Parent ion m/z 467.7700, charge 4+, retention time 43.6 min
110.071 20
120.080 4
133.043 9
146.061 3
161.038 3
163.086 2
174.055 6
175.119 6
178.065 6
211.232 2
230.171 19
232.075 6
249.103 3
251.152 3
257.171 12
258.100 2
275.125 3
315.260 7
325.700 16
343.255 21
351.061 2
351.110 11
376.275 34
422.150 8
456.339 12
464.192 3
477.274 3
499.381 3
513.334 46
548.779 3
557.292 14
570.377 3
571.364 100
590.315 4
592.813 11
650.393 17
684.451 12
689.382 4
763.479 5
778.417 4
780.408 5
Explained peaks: y1 376.28; y2 513.33; y2²⁺ 257.17; y3 650.39; y3²⁺ 325.70; y4 763.48; y5²⁺ 477.27; y6²⁺ 557.29; y7²⁺ 592.81; b1 343.26; b2 456.34; b3 571.36; b4 684.45; y6-NH3²⁺ 548.78; a1 315.26; internal-AC(+57.02) 232.08; internal-IH 251.15; internal-HH 275.13; internal-C(+57.02)W(+3.99) 351.11; internal-AC(+57.02)W(+3.99) 422.15; internal-C(+57.02)W(+3.99)I 464.19; Imm-H 110.07; Imm-C(cam) 133.04; cleaved tag 230.17
Rank 1: (+229.16)-LLDIAC(+57.02)W(+3.99)IHHK(+229.16)
Match probability: 0.90
PTMs: a TMT 6/10/11-plex tag on the N-terminus, carbamidomethylation on C6, oxidation to kynurenine on W7 and a TMT 6/10/11-plex tag on K11
Calculated monoisotopic mass: 1867.0544 Da
Share of listed intensity explained: 86%
Bonds covered: 10 of 10
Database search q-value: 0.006
Organism: Homo sapiens
Residues whose order the peaks leave open: none

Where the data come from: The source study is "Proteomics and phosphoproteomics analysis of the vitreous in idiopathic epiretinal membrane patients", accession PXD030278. The sample was obtained from Homo sapiens. Sample details: material: vitreous humor. Peptides were generated by digestion with trypsin. Recorded with HCD fragmentation (instrument: Orbitrap Exploris 480).